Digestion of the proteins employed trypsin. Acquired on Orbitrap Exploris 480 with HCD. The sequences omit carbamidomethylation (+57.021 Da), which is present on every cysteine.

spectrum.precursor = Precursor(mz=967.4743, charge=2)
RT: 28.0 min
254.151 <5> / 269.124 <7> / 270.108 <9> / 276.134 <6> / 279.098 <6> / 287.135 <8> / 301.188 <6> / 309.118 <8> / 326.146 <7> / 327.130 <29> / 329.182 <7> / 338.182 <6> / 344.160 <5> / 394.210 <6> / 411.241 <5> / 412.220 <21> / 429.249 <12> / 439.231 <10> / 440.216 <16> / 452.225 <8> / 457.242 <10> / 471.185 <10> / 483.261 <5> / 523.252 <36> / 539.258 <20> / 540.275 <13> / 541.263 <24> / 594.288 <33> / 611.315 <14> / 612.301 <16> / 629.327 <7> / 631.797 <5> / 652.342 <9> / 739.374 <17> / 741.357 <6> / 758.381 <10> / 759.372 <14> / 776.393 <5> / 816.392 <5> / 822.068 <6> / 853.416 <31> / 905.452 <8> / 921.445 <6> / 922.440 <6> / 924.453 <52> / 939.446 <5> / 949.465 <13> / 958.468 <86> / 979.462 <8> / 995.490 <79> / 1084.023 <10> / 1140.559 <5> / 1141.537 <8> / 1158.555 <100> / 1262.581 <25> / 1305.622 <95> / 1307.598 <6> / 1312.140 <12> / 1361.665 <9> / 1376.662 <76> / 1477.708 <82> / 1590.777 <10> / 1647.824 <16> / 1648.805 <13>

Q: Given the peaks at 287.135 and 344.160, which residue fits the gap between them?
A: They sit 57.025 apart, and that matches glycine (G) (residue mass 57.021).

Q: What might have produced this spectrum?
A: QGTGLTAFYAANSLSNYR
How sure: firm

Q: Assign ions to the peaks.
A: 269.124 b3-H2O, 270.108 b3-NH3, 287.135 b3, 326.146 b4-H2O, 327.130 b4-NH3, 329.182 internal GTGL, 338.182 y2, 344.160 b4, 429.249 a5, 439.231 b5-H2O, 440.216 b5-NH3, 452.225 y3, 457.242 b5, 539.258 y4, 540.275 b6-H2O, 541.263 b6-NH3, 611.315 b7-H2O, 612.301 b7-NH3, 629.327 b7, 652.342 y5, 739.374 y6, 758.381 b8-H2O, 759.372 b8-NH3, 776.393 b8, 853.416 y7, 921.445 b9-H2O, 922.440 b9-H2O iso1, 924.453 y8, 958.468 precursor-H2O^2+, 995.490 y9, 1141.537 y10-NH3, 1158.555 y10, 1305.622 y11, 1376.662 y12, 1477.708 y13, 1647.824 y15

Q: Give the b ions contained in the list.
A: b3, b4, b5, b7 and b8.

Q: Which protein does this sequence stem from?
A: Metallophosphatase (BHS09_06860, A0AAE6FWY3), residues 236 to 253; number of other genes with the same peptide: 1.

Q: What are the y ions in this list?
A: y2, y3, y4, y5, y6, y7, y8, y9, y10, y11, y12, y13 and y15.